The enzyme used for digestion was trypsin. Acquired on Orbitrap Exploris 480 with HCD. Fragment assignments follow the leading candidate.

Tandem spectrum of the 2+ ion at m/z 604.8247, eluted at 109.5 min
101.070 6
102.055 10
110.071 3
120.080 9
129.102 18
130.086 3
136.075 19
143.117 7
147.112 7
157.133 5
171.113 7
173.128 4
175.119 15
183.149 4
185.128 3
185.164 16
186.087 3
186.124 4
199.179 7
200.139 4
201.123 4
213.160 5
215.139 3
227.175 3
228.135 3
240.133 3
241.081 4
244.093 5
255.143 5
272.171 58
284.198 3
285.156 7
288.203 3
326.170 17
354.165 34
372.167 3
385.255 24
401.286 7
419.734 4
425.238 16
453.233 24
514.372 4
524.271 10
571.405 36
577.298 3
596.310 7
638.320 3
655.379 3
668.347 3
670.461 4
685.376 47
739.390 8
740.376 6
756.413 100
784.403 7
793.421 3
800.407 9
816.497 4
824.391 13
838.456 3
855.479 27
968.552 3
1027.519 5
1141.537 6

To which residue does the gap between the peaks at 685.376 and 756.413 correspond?
Measured gap 71.037 versus residue mass 71.037: a match to alanine (A).

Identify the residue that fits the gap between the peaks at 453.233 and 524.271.
That is a gap of 71.038, so it matches alanine (A) (residue mass 71.037).

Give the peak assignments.
y1+ = 175.119 | y2+ = 272.171 | y3+ = 385.255 | y5+ = 685.376 | y6+ = 756.413 | y7+ = 855.479 | b2+ = 241.081 | b3+ = 354.165 | b4+ = 453.233 | b5+ = 524.271 | b7+ = 824.391 | y2-NH3+ = 255.143 | y5-NH3+ = 668.347 | y6-NH3+ = 739.390 | y7-NH3+ = 838.456 | y7-NH3++ = 419.734 | a3+ = 326.170 | a4+ = 425.238 | parent-NH3++ = 596.310 | internal VA-CO = 143.117 | internal VA = 171.113 | internal IV-CO = 185.164 | internal AN = 186.087 | internal IV = 213.160 | internal IVA = 284.198 | internal VAN = 285.156 | internal ANW = 372.167 | Q immonium = 101.070 | E immonium = 102.055

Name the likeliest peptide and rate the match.
[Gln->pyro-Glu]-QEIVANWLPR
ID confidence: very strong, 99%
Probable co-eluting peptide: KLLDQGEAGDNVGLLLR (3+, m/z 604.34): y2+ = 288.203 | y3+ = 401.286 | y4+ = 514.372 | b6+ = 655.379 | y6+ = 670.461